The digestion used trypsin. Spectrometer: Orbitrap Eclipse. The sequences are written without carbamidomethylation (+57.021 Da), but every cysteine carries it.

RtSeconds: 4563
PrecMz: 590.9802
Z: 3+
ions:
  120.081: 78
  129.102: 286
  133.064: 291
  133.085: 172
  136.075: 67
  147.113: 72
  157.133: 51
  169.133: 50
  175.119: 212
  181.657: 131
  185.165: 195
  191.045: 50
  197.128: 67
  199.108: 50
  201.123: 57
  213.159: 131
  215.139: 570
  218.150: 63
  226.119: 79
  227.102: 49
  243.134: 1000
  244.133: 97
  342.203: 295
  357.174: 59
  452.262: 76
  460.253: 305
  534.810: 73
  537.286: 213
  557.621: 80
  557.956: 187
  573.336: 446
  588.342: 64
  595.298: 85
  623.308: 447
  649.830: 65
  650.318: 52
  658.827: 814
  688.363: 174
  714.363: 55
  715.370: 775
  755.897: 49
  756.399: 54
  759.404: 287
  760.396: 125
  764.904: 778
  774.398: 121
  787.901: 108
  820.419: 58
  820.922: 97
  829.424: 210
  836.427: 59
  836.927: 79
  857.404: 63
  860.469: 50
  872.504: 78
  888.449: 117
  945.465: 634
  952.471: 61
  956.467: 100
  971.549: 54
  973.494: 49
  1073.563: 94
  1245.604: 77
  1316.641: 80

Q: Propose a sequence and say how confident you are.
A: LEVLAGDKGEADLGLDR 99%

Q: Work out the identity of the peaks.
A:
y1	175.12
internal VL-CO	185.17
internal VL	213.16
a2	215.14
b2	243.13
b3	342.20
y4	460.25
y10^2	537.29
y5	573.34
y12^2	623.31
y13-NH3^2	650.32
y13^2	658.83
y6	688.36
y14^2	715.37
y15-H2O^2	755.90
y15-NH3^2	756.40
y7	759.40
y15^2	764.90
y16-H2O^2	820.42
y16-H2O^2 M+1	820.92
y16^2	829.42
y8	888.45
y9	945.47
y10	1073.56
y12	1245.60
y13	1316.64

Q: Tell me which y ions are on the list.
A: y1, y4, y5, y6, y7, y8, y9, y10, y12, y13, y14, y15 and y16.